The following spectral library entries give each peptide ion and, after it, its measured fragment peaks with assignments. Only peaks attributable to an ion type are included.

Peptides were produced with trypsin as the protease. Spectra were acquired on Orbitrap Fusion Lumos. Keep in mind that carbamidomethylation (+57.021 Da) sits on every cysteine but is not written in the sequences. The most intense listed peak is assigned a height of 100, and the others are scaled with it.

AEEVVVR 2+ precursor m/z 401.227
102.0547  21 Imm-E
173.0917  55 a2+
175.1186  43 y1+
201.0872  27 b2+
257.1591  11 y2-NH3+
274.1850  9 y2+
373.2571  26 y3+
472.3218  25 y4+
583.3572  13 y5-H2O+
601.3678  100 y5+
730.4133  7 y6+
Estimated probability: 99%

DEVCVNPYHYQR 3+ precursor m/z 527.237
133.0428  9 Imm-C(cam)
175.1187  6 y1+
214.1185  3 int VN
217.0815  43 a2+
232.1110  26 int VC-CO
245.0763  43 b2+
260.1060  23 int VC
303.1778  3 y2+
344.1449  3 b3+
359.1743  3 int VCV
374.1496  10 int CVN
466.2401  13 y3+
603.2985  29 y4+
766.3615  14 y5+
846.3925  3 y6-NH3+
863.4141  100 y6+
960.4326  11 y7-NH3+
977.4567  62 y7+
1076.5236  22 y8+
1219.5219  7 y9-NH3+
1236.5544  35 y9+
1335.6243  13 y10+
Estimated probability: 99%

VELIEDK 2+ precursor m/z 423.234
102.0549  19 Imm-E
129.1019  19 y1-H2O+
130.0860  13 y1-NH3+
147.1125  25 y1+
199.1802  27 int LI-CO
201.1232  100 a2+
215.1386  11 int EL-CO
227.1750  15 int LI
229.1181  48 b2+
243.1338  20 int EL
244.1289  7 y2-H2O+
262.1393  67 y2+
338.2051  5 int ELI-H2O
356.2203  10 int ELI
358.1604  10 int IED
373.1702  69 y3-H2O+
391.1813  41 y3+
504.2654  44 y4+
617.3484  69 y5+
728.3834  12 y6-H2O+
746.3926  47 y6+
Estimated probability: 99%